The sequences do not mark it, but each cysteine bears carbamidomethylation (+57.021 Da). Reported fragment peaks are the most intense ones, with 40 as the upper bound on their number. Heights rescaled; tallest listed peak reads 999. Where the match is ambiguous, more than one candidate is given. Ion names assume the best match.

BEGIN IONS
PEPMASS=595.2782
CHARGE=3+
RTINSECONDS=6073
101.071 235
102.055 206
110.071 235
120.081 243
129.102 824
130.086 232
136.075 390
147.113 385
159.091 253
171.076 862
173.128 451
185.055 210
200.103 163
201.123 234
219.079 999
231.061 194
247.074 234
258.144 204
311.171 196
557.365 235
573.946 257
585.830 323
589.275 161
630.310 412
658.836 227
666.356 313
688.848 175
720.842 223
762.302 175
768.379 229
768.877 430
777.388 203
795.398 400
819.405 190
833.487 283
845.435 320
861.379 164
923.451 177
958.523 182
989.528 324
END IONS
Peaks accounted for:
immonium Q: 101.071
immonium E: 102.055
y1-H2O: 129.102
y1-NH3: 130.086
immonium Y: 136.075
y1: 147.113
b2: 231.061
prec-CH4SO³⁺: 573.946
prec-H2O³⁺: 589.275
y5: 666.356
y11-CH4SO²⁺: 688.848
y11²⁺: 720.842
b6: 762.302
y12-H2O²⁺: 768.379
y12-NH3²⁺: 768.877
y12²⁺: 777.388
y6: 795.398
b7: 861.379
y7: 923.451
Likeliest peptide: DDIDRM[Oxidation]VQEAERYK
Posterior probability: 0.99
PTMs: oxidation on M6
Chemical formula: C73H118N22O28S
Matched intensity: 44%
Bonds covered: 7 of 13
Measured neutral mass: 1782.813 Da

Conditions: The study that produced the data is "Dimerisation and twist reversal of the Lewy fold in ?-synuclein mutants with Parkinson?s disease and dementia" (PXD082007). The sample was sourced from Homo sapiens. Conditions of this sample: material: brain; extract: sarkosyl-insoluble fraction; clinical group: Parkinson's disease; method: label-free LC-MS/MS, Q Exactive Plus. Proteolysis: trypsin. Acquired with HCD fragmentation.